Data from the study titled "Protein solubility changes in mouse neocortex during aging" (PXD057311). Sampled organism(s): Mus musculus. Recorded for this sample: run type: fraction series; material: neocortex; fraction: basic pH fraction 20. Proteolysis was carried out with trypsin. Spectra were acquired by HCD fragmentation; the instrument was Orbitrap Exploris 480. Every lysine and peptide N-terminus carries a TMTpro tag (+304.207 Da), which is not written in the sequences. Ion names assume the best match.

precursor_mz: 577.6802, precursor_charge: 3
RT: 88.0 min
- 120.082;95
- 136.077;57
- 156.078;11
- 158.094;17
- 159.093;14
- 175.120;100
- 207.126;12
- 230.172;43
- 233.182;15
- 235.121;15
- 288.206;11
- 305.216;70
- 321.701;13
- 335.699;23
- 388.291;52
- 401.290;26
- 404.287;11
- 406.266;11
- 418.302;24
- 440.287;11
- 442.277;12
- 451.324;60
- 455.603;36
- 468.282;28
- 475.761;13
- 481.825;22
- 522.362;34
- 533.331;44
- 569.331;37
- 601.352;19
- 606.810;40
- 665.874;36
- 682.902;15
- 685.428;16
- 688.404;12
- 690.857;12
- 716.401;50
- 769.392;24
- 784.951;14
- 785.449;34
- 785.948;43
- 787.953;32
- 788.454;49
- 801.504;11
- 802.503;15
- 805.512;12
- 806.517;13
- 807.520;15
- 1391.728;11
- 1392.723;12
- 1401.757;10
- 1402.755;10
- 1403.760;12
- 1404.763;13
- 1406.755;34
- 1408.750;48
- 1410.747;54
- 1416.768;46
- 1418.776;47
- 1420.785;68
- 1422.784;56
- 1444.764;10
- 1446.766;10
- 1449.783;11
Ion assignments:
  175.120 y1 +R
  288.206 y2 +L
  401.290 y3 +L
  481.825 y5 2+ +KE
  468.282 b1 +Y
  769.392 b3 +WD
  601.352 b4 2+ +K
  665.874 b5 2+ +E
  158.094 y1-NH3
  440.287 a1
  136.077 imm Y
  159.093 imm W
  305.216 cleaved tag
Top hit: YWDKELLR (high, 99%)
Mods: only the fixed ones | Intensity explained: 24% | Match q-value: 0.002 | Source protein: ATP-binding cassette sub-family C member 4 (Abcc4, E9Q236) | Order taken from the database: W2-D3